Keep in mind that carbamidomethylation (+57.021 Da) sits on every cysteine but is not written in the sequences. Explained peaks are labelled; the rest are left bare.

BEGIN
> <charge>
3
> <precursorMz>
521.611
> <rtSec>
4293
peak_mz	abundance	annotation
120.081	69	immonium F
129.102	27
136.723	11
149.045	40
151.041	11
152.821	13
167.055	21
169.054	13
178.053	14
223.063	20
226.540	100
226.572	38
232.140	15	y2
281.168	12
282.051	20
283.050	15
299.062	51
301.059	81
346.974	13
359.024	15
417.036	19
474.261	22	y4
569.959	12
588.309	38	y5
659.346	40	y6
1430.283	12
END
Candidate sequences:
- VKDLVDSFANELGR 90%
PTMs: none; Molecular formula: C68H111N19O23; Monoisotopic mass: 1561.8100 Da; Intensity explained: 25%; Bond coverage: 4 of 13

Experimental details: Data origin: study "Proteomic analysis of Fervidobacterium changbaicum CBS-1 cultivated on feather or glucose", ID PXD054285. The sample analysed here came from Fervidobacterium changbaicum. Conditions of this sample: strain: CBS-1; genome: CP026721. Digestion: trypsin. Instrument | Orbitrap Exploris 480.